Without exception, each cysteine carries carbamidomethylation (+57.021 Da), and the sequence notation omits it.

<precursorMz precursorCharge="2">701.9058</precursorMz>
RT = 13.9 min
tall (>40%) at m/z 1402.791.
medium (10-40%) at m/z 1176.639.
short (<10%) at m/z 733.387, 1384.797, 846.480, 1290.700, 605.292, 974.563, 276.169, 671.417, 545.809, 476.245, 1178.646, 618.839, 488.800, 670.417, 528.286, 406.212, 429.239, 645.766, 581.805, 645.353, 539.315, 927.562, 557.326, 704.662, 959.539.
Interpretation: LLSDKLKEAETR
Chance of being right: 90%
Elemental formula: C60H107N17O21 | Calculated monoisotopic mass: 1401.7827 Da | Mass error: +10.2 ppm | Backbone bonds with an ion: 8 of 11 | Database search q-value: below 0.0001 | Species: Homo sapiens
Identified fragments:
  1402.791 p
  1176.639 y10
  733.387 y6
  846.480 y7
  605.292 y5
  974.563 y8
  276.169 y2
  476.245 y4
  670.417 b6
  429.239 b4
  645.353 y11²⁺
  539.315 b5-H2O
  927.562 b8
  557.326 b5

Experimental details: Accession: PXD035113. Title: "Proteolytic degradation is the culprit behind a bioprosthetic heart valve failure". Sample organism: Homo sapiens. The protease used was trypsin. The spectra were recorded on maXis.